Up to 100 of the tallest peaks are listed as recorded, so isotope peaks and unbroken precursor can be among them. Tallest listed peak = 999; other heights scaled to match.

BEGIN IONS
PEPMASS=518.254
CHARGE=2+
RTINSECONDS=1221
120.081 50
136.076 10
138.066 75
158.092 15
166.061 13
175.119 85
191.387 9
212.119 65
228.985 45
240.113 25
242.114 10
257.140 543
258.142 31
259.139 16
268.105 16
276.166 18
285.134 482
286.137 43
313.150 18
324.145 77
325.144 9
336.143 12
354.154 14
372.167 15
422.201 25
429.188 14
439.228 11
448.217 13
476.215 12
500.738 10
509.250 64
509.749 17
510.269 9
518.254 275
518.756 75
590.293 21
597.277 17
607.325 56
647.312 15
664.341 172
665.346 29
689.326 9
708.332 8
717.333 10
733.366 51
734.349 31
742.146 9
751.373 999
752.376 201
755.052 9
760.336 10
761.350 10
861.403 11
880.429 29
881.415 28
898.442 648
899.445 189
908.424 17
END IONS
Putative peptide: HFSGPAYTR
Estimated confidence: 0.99
PTMs: none
Theoretical neutral mass: 1034.4934 Da
Matched intensity: 90%
Stretches of unproven order: none
Peak labels:
imm F	120.081
imm Y	136.076
y(1)-NH3	158.092
y(1)	175.119
internal-SGP	242.114
a(2)	257.140
a(2) iso1	258.142
y(2)-NH3	259.139
y(2)	276.166
b(2)	285.134
b(2) iso1	286.137
internal-SGPA	313.150
b(3)-H2O	354.154
b(3)	372.167
y(3)-NH3	422.201
b(4)	429.188
y(3)	439.228
parent-H2O(2+)	509.250
parent-H2O(2+) iso1	509.749
y(4)	510.269
parent(2+)	518.254
parent(2+) iso1	518.756
y(5)-NH3	590.293
b(6)	597.277
y(5)	607.325
y(6)-NH3	647.312
y(6)	664.341
y(6) iso1	665.346
y(7)-H2O	733.366
y(7)-NH3	734.349
y(7)	751.373
y(7) iso1	752.376
b(7)	760.336
y(8)-H2O	880.429
y(8)-NH3	881.415
y(8)	898.442
y(8) iso1	899.445

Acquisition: Sample conditions: organism: Metallosphaera javensis; material: whole cells; treatment: none (host monoculture). Digest: trypsin. Instrument: Orbitrap Exploris 480; fragmentation: HCD.